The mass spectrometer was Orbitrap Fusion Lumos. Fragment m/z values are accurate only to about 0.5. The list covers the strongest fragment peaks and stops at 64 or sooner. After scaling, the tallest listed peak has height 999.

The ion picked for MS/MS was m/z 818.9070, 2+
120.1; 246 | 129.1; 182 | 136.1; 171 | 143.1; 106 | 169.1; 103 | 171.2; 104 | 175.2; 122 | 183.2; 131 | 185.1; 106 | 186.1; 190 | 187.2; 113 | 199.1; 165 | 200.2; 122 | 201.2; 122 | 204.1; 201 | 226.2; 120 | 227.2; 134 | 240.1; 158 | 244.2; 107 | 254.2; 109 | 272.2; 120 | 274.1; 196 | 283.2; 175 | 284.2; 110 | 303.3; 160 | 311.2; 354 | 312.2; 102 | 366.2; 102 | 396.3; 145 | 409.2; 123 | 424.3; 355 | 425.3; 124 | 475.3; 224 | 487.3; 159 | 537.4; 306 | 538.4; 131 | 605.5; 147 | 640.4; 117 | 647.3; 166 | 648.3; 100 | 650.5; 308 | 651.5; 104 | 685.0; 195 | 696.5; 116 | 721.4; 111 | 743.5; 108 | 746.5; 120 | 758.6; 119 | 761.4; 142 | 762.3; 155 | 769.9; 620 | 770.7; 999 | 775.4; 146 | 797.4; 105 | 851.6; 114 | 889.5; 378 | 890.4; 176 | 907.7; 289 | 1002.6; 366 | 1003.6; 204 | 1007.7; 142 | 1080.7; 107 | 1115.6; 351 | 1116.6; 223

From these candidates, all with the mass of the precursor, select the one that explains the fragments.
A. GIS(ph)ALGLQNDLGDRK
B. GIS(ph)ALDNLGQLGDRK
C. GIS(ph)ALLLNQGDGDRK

C

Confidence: 0.99
Fragment annotation:
- y2+, 303.3
- y4+, 475.3
- y6+, 647.3
- y7+, 775.4
- y8+, 889.5
- y9+, 1002.6
- y10+, 1115.6
- b2+, 171.2
- b4+, 409.2
- y1-H2O+, 129.1
- b3-H3PO4+, 240.1
- b4-H3PO4+, 311.2
- b5-H3PO4+, 424.3
- b6-H3PO4+, 537.4
- a2+, 143.1
- b7-H3PO4+ or y12++, 650.5
- precursor-H3PO4++, 769.9
- b5-H3PO4+ iso1, 425.3
- b6-H3PO4+ iso1, 538.4
- y8+ iso1, 890.4
- y9+ iso1, 1003.6
- y10+ iso1, 1116.6